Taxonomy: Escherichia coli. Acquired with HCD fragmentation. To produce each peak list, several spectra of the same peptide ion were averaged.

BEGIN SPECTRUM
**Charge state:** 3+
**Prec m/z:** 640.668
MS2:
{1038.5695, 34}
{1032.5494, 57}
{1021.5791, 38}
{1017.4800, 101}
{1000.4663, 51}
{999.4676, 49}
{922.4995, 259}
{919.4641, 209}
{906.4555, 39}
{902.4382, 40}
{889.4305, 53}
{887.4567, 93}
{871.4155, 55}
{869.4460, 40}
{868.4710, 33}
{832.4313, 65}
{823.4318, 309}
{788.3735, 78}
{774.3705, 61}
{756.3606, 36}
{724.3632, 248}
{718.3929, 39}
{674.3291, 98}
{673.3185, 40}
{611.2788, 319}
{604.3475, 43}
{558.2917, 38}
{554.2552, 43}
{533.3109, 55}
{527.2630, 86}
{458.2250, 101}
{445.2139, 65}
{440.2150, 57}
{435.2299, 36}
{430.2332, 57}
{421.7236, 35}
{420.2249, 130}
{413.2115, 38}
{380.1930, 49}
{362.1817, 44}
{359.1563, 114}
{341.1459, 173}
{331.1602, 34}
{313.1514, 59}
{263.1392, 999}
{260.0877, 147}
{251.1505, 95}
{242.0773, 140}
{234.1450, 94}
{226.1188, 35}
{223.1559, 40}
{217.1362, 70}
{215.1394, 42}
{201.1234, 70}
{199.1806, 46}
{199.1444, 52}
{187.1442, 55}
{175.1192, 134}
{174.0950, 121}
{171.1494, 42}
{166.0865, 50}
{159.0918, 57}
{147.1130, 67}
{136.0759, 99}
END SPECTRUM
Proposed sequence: MK(+71.04)DIDTLISNNALWSK (prob. 0.99)
Modified residues: propionamide on K2
Molecular formula: C84H138N22O27S
Calculated monoisotopic mass: 1918.9822 Da
Cleavages seen: 9 of 15
Taxon: Escherichia coli
Marked peaks:
- y1, 147.11
- W immonium, 159.09
- y2, 234.15
- y3, 420.22
- y4, 533.31
- y5, 604.35
- y6, 718.39
- y7, 832.43
- b15^2, 887.46
- y8-NH3, 902.44
- y8, 919.46
- y9, 1032.55